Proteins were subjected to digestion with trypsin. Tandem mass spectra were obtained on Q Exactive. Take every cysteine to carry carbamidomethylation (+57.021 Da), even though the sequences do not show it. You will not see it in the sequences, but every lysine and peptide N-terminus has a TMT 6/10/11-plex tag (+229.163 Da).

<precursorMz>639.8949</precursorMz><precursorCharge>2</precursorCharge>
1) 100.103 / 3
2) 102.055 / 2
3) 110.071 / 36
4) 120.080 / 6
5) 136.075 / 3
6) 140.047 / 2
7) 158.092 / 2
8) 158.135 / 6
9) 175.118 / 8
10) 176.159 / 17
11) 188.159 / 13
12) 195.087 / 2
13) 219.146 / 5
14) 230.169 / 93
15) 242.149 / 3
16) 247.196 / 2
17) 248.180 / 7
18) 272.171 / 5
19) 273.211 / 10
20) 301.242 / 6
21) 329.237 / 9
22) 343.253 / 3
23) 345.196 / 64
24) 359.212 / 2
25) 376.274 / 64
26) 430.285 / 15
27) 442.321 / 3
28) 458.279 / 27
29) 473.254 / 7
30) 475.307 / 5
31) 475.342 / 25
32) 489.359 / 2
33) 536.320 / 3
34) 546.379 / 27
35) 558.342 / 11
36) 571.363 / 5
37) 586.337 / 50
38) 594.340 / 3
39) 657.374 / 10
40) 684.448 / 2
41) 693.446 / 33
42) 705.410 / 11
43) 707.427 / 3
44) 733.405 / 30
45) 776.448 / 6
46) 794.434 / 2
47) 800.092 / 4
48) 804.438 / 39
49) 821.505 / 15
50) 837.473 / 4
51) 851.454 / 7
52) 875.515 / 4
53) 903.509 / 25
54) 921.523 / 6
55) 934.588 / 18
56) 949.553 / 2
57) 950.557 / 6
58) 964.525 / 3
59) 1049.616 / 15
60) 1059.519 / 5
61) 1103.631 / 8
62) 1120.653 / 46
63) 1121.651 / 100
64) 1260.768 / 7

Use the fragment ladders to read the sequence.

Precursor: m/z 639.8949; charge: 2+; neutral mass: 1277.775 Da.

y series, read from the C-terminus, beginning at water plus a proton (19.018):
y1 376.274: +357.256 = K(+229.16)
y2 475.342: +99.068 = V
y3 546.379: +71.037 = A
y4 693.446: +147.067 = F
y5 821.505: +128.059 = Q
y6 934.588: +113.083 = L/I
Remaining mass between the last y ion and MH+: 344.19 = D with the terminal +229.16

b series, reading in from the N-terminus, initial value a proton (1.007):
b1 345.196: +344.189 = D with the terminal +229.16
b2 458.279: +113.083 = L/I
b3 586.337: +128.058 = Q
b4 733.405: +147.068 = F
b5 804.438: +71.033 = A
b6 903.509: +99.071 = V
Interval from the last b ion to the full peptide (MH+ less H2O): 357.26 = K(+229.16)

The peptide comes out as DLQFAVK, calculated mass 1277.775 Da. Note that the steps do not separate L from I.

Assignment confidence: 0.99
Identified fragments:
y1 +K	376.274
y2 +V	475.342
y3 +A	546.379
y4 +F	693.446
y5 +Q	821.505
y6 +L	934.588
b1 +D	345.196
b2 +L	458.279
b3 +Q	586.337
b4 +F	733.405
b5 +A	804.438
b6 +V	903.509
a2	430.285
a3	558.342
a4	705.410
a5	776.448
a6	875.515
internal LQ	242.149
Imm-F	120.080
whole tag	230.169